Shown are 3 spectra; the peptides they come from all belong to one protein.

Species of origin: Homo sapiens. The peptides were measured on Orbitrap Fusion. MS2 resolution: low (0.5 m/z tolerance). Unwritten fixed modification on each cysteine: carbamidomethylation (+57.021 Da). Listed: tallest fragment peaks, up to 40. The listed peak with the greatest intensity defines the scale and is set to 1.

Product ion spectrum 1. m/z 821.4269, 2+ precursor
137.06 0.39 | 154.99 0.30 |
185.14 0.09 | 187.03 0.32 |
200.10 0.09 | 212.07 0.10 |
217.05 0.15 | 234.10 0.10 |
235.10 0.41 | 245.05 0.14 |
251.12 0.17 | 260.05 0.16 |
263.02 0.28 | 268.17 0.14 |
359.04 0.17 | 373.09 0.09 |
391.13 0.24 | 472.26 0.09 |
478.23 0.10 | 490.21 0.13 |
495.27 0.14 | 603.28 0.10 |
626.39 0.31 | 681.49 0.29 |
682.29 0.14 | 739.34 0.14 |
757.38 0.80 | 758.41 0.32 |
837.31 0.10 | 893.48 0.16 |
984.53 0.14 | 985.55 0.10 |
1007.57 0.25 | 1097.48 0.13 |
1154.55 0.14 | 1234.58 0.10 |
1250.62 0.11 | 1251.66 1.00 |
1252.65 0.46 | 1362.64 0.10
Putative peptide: MMQPFNK(+8.01)PSGTFIK(+8.01)
Match confidence: 0.99
Matched peaks: y1-H2O = 137.06, y1 = 154.99, a2 = 235.10, b2-H2O = 245.05, y2-NH3 = 251.12, b2 = 263.02, y2 = 268.17, b3-H2O = 373.09, b3 = 391.13, y9-H2O++ = 495.27, y11++ = 626.39, y12-H2O++ = 681.49, y7-H2O = 739.34, y7 = 757.38, y7 iso1 = 758.41, y8 = 893.48, y9 = 1007.57, y10 = 1154.55, y11-NH3 = 1234.58, y11 = 1251.66, y11 iso1 = 1252.65, y12-NH3 = 1362.64

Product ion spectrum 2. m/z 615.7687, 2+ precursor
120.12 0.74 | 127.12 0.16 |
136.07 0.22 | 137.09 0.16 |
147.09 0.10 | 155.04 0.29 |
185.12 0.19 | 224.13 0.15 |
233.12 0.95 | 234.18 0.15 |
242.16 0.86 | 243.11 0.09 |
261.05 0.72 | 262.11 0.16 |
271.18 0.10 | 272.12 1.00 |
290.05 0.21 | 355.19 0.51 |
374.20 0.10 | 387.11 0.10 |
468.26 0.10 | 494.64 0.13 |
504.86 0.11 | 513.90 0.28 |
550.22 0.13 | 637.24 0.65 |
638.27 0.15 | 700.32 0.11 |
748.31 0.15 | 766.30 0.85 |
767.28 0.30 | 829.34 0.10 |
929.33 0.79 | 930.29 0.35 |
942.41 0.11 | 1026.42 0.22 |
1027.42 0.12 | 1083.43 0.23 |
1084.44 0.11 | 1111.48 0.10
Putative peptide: FGPYESYDSR(+10.01)
Match confidence: 0.99
Matched peaks: imm. Y = 136.07, y1 = 185.12, y2 = 272.12, y3 = 387.11, y8-H2O++ = 504.86, y8++ = 513.90, y4 = 550.22, y5 = 637.24, y5 iso1 = 638.27, y6-H2O = 748.31, y6 = 766.30, y6 iso1 = 767.28, y7 = 929.33, y7 iso1 = 930.29, y8 = 1026.42, y8 iso1 = 1027.42, y9 = 1083.43, y9 iso1 = 1084.44

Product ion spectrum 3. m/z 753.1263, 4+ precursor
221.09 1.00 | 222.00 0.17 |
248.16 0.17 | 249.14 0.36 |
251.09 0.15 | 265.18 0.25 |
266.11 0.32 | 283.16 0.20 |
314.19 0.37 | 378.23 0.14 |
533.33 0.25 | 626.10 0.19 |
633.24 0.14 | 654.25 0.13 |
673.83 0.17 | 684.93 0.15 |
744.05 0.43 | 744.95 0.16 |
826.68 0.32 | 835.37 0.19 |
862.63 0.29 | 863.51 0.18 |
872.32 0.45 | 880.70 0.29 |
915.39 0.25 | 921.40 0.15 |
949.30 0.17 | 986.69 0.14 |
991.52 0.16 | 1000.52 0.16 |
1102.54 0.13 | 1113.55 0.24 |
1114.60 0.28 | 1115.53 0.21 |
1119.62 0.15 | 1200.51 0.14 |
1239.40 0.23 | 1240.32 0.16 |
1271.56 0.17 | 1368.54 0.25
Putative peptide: TFEEK(+8.01)DIELHLESSSHQETLDHIQK(+8.01)
Match confidence: 0.99
Matched peaks: a2 = 221.09, b2 = 249.14, y2-H2O = 265.18, y2-NH3 = 266.11, y2 = 283.16, b3 or y3-H2O = 378.23, y4 = 533.33, b10++ = 626.10, y16+++ = 633.24, b21+++ = 826.68, y21+++ = 835.37, y7 = 862.63, y7 iso1 = 863.51, b22+++ = 872.32, y15++ = 880.70, y23+++ = 921.40, y16++ = 949.30, y8 = 991.52, b8 = 1000.52, y9-NH3 = 1102.54, b9 = 1113.55, y9 = 1119.62, b21++ = 1239.40

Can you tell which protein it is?
DBIRD complex subunit ZNF326 (ZNF326, Q5BKZ1).

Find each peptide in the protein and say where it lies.
FGPYESYDSR (71-80), MMQPFNKPSGTFIK (241-254), TFEEKDIELHLESSSHQETLDHIQK (321-345).

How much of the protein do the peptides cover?
In residues: 49 of 582, or 8%.